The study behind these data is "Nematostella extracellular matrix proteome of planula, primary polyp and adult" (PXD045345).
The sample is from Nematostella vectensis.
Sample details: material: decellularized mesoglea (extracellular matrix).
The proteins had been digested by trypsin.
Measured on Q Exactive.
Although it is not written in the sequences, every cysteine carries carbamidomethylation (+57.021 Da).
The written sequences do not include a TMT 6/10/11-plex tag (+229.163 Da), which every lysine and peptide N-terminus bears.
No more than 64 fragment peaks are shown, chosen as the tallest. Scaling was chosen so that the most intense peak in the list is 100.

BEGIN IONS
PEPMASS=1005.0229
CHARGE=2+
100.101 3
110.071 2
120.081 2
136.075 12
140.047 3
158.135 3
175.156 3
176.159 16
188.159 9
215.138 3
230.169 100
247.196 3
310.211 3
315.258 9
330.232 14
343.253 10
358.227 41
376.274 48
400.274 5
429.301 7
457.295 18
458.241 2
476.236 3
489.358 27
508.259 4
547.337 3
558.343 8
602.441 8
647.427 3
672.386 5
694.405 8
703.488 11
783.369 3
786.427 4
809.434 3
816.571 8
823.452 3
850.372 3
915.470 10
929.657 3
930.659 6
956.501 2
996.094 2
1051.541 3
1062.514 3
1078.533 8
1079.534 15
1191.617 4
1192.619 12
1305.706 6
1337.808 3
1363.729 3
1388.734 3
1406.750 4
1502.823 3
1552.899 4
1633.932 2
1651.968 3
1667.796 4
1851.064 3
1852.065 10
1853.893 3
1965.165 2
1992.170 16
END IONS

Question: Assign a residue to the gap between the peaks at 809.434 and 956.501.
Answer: For a gap of 147.067, the match is phenylalanine (F), with residue mass 147.068.

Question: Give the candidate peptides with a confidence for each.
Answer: IGPYYTEFDFGNK
ID confidence: 0.99

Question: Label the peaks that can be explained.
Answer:
ion	m/z
imm. F	120.081
imm. Y	136.075
intact tag	230.169
a1	315.258
b1	343.253
y1	376.274
b2	400.274
y3	547.337
y4	694.405
y5	809.434
b5	823.452
y6	956.501

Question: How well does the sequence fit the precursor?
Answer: m/z calculated: 1005.0247. Resulting error: -1.8 ppm.

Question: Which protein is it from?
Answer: Peptidase A1 domain-containing protein (NEMVEDRAFT_v1g81470, A7RH56), residues 350 to 362.

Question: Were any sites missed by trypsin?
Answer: No missed sites.

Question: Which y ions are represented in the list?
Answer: y1, y3, y4, y5 and y6.